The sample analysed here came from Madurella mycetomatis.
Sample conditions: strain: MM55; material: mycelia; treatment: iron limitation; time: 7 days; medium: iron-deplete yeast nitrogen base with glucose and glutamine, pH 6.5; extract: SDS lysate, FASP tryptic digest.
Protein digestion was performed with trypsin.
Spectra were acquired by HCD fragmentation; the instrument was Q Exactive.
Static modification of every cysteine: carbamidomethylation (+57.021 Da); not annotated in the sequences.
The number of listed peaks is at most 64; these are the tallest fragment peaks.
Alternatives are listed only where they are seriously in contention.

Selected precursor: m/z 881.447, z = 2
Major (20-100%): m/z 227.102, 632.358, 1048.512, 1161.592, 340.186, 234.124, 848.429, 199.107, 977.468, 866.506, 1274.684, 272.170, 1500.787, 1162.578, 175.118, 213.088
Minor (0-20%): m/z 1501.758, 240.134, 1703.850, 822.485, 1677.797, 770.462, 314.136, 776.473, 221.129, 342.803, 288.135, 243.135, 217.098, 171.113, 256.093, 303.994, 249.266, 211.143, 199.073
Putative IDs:
- NFPEILAETDGVMVAR | very strong, 99%
PTMs: none; Elemental formula: C77H124N20O25S; Bonds covered: 8 of 15; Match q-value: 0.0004; Protein match: Pyruvate kinase (G0Z839); Location: 13-28; Observed mass: 1760.879 Da; Specificity: one end was not made by the enzyme
What each peak is:
y1 175.118
y6 632.358
y8 848.429
y9 977.468
y10 1048.512
y11 1161.592
y12 1274.684
y14 1500.787
a2 234.124
int(VA) 171.113
int(PE-CO) 199.107
int(PE) 227.102
int(EI) 243.135
int(PEI) 340.186